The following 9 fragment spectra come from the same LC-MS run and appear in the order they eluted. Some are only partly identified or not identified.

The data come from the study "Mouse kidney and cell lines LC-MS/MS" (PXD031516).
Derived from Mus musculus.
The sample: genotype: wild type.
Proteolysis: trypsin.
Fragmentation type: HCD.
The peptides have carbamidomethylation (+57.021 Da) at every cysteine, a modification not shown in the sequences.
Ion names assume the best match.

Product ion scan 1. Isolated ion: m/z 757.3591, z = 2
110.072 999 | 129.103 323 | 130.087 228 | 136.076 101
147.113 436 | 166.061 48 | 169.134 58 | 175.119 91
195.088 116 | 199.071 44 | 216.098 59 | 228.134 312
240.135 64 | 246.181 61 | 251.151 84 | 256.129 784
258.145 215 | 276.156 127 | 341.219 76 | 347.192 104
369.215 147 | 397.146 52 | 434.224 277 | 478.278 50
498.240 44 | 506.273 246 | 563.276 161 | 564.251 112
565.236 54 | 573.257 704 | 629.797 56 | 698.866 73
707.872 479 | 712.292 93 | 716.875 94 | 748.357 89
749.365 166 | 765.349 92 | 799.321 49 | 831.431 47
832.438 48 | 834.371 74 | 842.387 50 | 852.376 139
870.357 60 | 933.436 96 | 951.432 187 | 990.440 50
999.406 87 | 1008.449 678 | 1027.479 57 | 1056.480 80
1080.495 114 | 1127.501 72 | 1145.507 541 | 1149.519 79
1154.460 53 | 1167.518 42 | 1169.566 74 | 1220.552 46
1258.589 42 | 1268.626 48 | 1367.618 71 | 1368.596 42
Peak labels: {"110.07": "immonium H", "256.13": "b2", "573.26": "y11 2+", "1008.45": "y10", "1145.51": "y11", "147.11": "y1", "129.10": "y1-H2O", "228.13": "a2", "434.22": "y4", "506.27": "b4", "130.09": "y1-NH3", "258.15": "y2-H2O", "951.43": "y9", "749.37": "y7", "369.22": "b3", "852.38": "b8", "276.16": "y2", "195.09": "int. HG", "1080.50": "b10", "564.25": "y11-H2O 2+", "347.19": "y3", "933.44": "b9-H2O", "765.35": "b7", "748.36": "precursor-H2O 2+", "251.15": "int. IH", "1149.52": "b11-H2O", "341.22": "a3", "834.37": "b8-H2O", "1127.50": "y11-H2O", "1367.62": "b13", "629.80": "y12 2+", "397.15": "int. HGSD", "478.28": "a4", "990.44": "y10-H2O", "1220.55": "b12-H2O", "1167.52": "b11", "1258.59": "y12"}
Best match: (+27.99)-NIIHGSDSVESAEK (fairly high)
Mass error: -1.3 ppm
Cleavages seen: 10 of 13

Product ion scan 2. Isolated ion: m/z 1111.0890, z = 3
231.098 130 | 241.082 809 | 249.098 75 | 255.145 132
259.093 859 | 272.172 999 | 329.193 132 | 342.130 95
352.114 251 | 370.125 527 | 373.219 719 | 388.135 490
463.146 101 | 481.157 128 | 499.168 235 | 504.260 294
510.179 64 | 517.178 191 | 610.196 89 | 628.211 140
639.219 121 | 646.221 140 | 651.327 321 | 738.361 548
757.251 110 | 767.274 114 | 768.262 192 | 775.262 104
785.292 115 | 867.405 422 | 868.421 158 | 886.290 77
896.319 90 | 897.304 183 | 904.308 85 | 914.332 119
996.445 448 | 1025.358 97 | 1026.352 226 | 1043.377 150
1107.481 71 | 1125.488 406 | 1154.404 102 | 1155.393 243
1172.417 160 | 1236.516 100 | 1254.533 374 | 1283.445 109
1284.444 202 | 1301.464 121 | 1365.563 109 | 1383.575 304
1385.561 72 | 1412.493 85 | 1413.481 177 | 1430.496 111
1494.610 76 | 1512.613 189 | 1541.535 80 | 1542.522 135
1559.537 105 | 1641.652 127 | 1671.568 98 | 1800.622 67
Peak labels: {"272.17": "y2", "259.09": "int. EE", "241.08": "int. EE-H2O", "373.22": "y3", "738.36": "y6", "370.13": "int. EEE-H2O", "388.14": "int. EEE", "996.45": "y8", "867.41": "y7", "1125.49": "y9", "1254.53": "y10", "651.33": "y5", "1383.58": "y11", "504.26": "y4", "1155.39": "b9-NH3", "1026.35": "b8-NH3", "1284.44": "b10-NH3", "768.26": "b6-NH3", "517.18": "int. EEEE", "1512.61": "y12", "897.30": "b7-NH3", "1172.42": "b9", "1043.38": "b8", "1542.52": "b12-NH3", "255.15": "y2-NH3", "231.10": "int. TE", "1641.65": "y13", "639.22": "b5-NH3", "1301.46": "b10", "914.33": "b7", "785.29": "b6", "767.27": "b6-H2O", "1430.50": "b11", "1283.45": "b10-H2O", "1365.56": "y11-H2O", "1559.54": "b12", "1154.40": "b9-H2O", "1236.52": "y10-H2O", "1671.57": "b13-NH3", "1025.36": "b8-H2O", "896.32": "b7-H2O", "1412.49": "b11-H2O", "1541.54": "b12-H2O", "1494.61": "y12-H2O", "249.10": "b2-NH3", "1107.48": "y9-H2O", "1800.62": "b14-NH3", "510.18": "b4-NH3"}
Best match: QHCTEEEEEEEEEEEEEEEESFMTPR as its M+2 isotope (high)
Cleavages seen: 19 of 25

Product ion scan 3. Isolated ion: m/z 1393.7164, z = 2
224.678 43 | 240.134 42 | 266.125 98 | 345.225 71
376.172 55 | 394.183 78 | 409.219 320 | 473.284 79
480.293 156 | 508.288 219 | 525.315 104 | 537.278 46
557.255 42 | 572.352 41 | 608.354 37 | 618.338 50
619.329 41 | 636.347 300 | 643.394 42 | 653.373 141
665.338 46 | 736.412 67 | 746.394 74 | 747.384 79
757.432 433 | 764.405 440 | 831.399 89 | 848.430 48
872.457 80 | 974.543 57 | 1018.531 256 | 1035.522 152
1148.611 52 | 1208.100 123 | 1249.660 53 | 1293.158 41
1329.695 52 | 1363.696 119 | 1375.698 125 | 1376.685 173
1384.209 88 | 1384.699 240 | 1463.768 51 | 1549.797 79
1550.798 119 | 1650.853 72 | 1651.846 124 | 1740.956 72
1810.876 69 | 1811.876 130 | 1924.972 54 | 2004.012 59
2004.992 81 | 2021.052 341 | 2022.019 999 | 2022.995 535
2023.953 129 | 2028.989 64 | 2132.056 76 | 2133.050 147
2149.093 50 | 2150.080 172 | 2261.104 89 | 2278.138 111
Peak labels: {"2022.02": "y18", "764.41": "b7", "757.43": "y7", "409.22": "int. TGLH", "636.35": "b6", "1384.70": "precursor-NH3 2+", "508.29": "b5", "2150.08": "y19", "480.29": "a5", "1035.52": "y9", "2133.05": "y19-NH3", "1811.88": "y16", "1651.85": "y15", "1208.10": "y21 2+", "1550.80": "y14", "2278.14": "y20", "266.13": "int. HQ", "2261.10": "y20-NH3", "1384.21": "precursor-H2O 2+", "2004.99": "y18-NH3", "872.46": "y8", "473.28": "y4", "747.38": "b7-NH3", "394.18": "int. HQQ", "2132.06": "y19-H2O", "746.39": "b7-H2O", "345.23": "y3", "736.41": "a7", "2028.99": "b18", "2004.01": "y18-H2O", "974.54": "b9", "1924.97": "y17", "1249.66": "y11", "1148.61": "y10", "1463.77": "y13", "618.34": "b6-H2O", "643.39": "y6", "240.13": "b3-H2O", "572.35": "y5", "619.33": "b6-NH3", "1293.16": "y23 2+", "608.35": "a6"}
Best match: VTGLHQQPLCTSVN(+0.98)TIYDNAVQGLR as its M+1 isotope (medium); VTGLHQQPLCTSVNTIYDNAVQGLR as its M+2 isotope (very low)
Either deamidation, or the instrument picked a heavier isotope.

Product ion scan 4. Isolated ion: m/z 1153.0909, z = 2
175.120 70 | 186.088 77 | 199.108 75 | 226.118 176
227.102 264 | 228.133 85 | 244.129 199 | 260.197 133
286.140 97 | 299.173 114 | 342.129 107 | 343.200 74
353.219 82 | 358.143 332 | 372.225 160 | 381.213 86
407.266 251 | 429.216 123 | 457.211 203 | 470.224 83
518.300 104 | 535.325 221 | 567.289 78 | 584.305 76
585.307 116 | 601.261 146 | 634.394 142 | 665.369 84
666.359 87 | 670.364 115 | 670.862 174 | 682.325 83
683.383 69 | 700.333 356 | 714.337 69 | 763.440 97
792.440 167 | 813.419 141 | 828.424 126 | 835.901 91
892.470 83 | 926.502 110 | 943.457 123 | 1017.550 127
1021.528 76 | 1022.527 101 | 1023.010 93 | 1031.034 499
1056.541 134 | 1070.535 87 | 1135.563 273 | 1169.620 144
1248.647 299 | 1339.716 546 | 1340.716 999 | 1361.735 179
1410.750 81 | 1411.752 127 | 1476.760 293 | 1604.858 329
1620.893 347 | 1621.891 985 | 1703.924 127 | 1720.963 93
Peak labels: {"1031.03": "y17 2+", "700.33": "b6", "358.14": "int. PEM", "1604.86": "y13", "1248.65": "y10", "1476.76": "y12", "1135.56": "y9", "227.10": "b2-NH3", "407.27": "y3", "535.33": "y4", "457.21": "int. PEMV", "244.13": "b2", "1361.74": "y11", "226.12": "b2-H2O", "601.26": "b5", "1169.62": "b10", "634.39": "y5", "1056.54": "b9", "260.20": "y2", "1703.92": "y14", "828.42": "b7", "943.46": "b8", "585.31": "int. PEMVK", "342.13": "int. DPE", "518.30": "y4-NH3", "1022.53": "y17-NH3 2+", "763.44": "y6", "1023.01": "b17 2+", "835.90": "b14 2+", "1070.54": "b18-H2O 2+", "228.13": "int. IN", "470.22": "b4", "682.33": "b6-H2O", "892.47": "y7", "1021.53": "y8", "343.20": "int. VKD"}
Best match: KDPEMVKDIINEEEVQFLK as its M+1 isotope (high)
Cleavages seen: 15 of 18

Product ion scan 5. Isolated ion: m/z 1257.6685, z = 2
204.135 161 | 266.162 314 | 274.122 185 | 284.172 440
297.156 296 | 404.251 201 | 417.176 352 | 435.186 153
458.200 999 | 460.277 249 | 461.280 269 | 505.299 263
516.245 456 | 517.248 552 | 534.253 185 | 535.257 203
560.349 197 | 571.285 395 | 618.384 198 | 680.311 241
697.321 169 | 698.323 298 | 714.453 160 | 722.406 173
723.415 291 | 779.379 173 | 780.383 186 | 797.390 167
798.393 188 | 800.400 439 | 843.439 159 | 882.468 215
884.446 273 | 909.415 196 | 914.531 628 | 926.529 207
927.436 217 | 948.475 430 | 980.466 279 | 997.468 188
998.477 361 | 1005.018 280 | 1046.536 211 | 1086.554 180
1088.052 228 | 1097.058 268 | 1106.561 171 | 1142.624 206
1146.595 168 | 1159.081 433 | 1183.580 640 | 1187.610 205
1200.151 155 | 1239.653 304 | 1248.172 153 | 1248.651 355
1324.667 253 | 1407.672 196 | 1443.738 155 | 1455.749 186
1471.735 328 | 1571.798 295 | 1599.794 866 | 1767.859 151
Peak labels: {"458.20": "b4", "1599.79": "b14", "914.53": "y9", "800.40": "b14 2+", "948.48": "b17 2+", "571.29": "b5", "1248.65": "precursor-NH3 2+", "1471.74": "b13", "297.16": "int. QPA", "1571.80": "a14", "1005.02": "b18 2+", "884.45": "b16 2+", "1097.06": "b20-H2O 2+", "505.30": "y5", "1324.67": "b12", "882.47": "b8", "1046.54": "b19-H2O 2+", "1187.61": "b11", "404.25": "y4", "618.38": "y6", "1086.55": "b10", "1146.60": "b21-H2O 2+", "204.14": "y2", "1443.74": "a13"}
Best match: DRADLPTLGFTHFQPAQLTTVGK as its M+1 isotope (high)
Cleavages seen: 13 of 22

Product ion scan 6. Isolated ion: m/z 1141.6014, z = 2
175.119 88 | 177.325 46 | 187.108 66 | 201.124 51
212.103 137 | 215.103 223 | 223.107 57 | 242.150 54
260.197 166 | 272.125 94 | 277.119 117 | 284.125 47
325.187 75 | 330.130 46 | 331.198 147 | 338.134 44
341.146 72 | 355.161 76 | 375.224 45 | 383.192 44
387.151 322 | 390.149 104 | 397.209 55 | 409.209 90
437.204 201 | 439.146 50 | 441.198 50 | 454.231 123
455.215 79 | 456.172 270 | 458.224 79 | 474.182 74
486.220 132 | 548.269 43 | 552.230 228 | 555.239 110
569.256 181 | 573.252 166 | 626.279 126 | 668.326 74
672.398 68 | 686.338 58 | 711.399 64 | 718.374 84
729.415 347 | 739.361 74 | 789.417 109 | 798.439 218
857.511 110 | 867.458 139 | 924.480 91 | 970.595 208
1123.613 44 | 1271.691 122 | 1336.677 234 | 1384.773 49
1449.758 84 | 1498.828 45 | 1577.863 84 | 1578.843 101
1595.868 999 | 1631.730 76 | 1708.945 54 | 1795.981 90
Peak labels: {"1595.87": "y15", "729.42": "y7", "387.15": "b4", "215.10": "int. DV", "798.44": "y15 2+", "970.60": "y9", "573.25": "b6", "260.20": "y2", "212.10": "int. PN", "486.22": "b5", "626.28": "int. PNIEGD", "454.23": "int. PNIE", "1271.69": "y12", "857.51": "y8", "555.24": "b6-H2O", "1578.84": "y15-NH3", "272.13": "b3", "1795.98": "y17", "1577.86": "y15-H2O", "458.22": "a5", "325.19": "int. IPN", "668.33": "b7-H2O", "672.40": "y6", "187.11": "int. VS", "711.40": "y7-H2O", "686.34": "b7", "1708.95": "y16", "201.12": "int. SI", "1384.77": "y13", "330.13": "int. DVD", "1498.83": "y14", "375.22": "y3"}
Best match: GDVDVSIPNIEGDLKGPSLDIK as its M+1 isotope (high)
Cleavages seen: 14 of 21

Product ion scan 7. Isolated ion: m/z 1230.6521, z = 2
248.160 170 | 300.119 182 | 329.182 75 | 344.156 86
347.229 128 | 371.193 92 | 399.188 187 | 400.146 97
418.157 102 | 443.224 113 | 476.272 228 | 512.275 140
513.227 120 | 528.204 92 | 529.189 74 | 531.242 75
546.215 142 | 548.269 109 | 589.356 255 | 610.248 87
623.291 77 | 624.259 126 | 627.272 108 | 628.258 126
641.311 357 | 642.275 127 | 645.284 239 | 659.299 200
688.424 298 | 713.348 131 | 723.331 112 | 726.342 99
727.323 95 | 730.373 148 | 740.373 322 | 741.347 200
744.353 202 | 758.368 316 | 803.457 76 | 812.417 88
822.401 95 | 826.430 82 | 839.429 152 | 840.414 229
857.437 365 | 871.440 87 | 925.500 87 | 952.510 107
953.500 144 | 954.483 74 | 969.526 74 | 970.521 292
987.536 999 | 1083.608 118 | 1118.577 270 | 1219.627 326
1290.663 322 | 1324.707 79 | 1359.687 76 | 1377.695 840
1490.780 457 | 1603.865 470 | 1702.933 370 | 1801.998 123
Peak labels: {"987.54": "y9", "1377.70": "y13", "1603.87": "y15", "1490.78": "y14", "1702.93": "y16", "857.44": "b8", "641.31": "int. PSDVLE", "1219.63": "y11", "1290.66": "y12", "758.37": "b7", "688.42": "y6", "970.52": "b9", "1118.58": "y10", "589.36": "y5", "840.41": "b8-NH3", "476.27": "y4", "741.35": "b7-NH3", "659.30": "b6", "399.19": "int. PSDV", "300.12": "int. PSD", "248.16": "y2", "839.43": "b8-H2O", "730.37": "a7", "953.50": "b9-NH3", "512.28": "int. PSDVL", "347.23": "y3", "642.28": "b6-NH3", "1802.00": "y17", "513.23": "b5-H2O", "1083.61": "b10", "443.22": "int. NTQV", "952.51": "b9-H2O", "418.16": "int. N(+0.98)SNT", "344.16": "int. NTQ", "1324.71": "b13-H2O", "803.46": "y7", "1359.69": "y13-H2O", "329.18": "int. TQV", "531.24": "b5", "969.53": "y9-H2O"}
Best match: LN(+0.98)SNTQVVLLSATMPSDVLEVTK (low); LNSN(+0.98)TQVVLLSATMPSDVLEVTK (very low)
Localization is not certain.

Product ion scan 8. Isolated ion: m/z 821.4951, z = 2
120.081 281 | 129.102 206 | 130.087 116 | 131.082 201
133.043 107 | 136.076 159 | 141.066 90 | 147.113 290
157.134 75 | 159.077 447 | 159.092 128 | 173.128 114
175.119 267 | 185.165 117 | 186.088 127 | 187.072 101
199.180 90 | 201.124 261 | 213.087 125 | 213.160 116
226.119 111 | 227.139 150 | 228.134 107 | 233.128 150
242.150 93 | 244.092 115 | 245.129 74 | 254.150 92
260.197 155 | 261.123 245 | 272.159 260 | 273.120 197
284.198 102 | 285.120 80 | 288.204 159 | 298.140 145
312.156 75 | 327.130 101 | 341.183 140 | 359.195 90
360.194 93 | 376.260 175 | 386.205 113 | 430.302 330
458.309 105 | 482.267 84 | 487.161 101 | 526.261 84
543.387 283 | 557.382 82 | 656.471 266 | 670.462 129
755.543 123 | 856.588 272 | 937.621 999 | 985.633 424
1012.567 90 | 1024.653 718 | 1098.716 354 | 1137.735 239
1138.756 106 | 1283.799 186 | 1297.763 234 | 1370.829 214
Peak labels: {"159.08": "b2", "985.63": "y9", "1098.72": "y10", "430.30": "y4", "147.11": "y1", "543.39": "y5", "856.59": "y8", "656.47": "y6", "272.16": "b3", "1370.83": "y13", "129.10": "y1-H2O", "131.08": "a2", "273.12": "int. SGQ", "1283.80": "y12", "260.20": "y2", "341.18": "b4-H2O", "755.54": "y7", "130.09": "y1-NH3", "386.21": "int. LSGQ", "284.20": "int. ILG", "254.15": "b3-H2O", "359.20": "b4", "141.07": "b2-H2O", "526.26": "b6-H2O"}
Best match: SALSGQLETVILGLLK (medium)

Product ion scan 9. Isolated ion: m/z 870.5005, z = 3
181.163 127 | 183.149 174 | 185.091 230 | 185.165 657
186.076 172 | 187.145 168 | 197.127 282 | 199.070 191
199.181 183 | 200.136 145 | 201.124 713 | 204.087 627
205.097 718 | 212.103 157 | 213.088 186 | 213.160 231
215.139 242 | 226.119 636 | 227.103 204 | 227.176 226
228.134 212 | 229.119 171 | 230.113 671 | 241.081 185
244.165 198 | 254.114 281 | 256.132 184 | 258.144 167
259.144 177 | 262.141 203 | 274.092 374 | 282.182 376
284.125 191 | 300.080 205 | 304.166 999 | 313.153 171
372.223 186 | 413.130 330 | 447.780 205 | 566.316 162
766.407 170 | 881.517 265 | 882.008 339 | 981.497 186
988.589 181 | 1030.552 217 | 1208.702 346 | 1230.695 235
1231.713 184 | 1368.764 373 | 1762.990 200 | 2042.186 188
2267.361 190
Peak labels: {"304.17": "b3", "205.10": "b2", "881.52": "y16 2+", "1230.70": "y11", "262.14": "y2", "988.59": "y18 2+"}
Best match: FGVVQTTLPAILHTLLTLQEAVDK as its M+2 isotope (medium)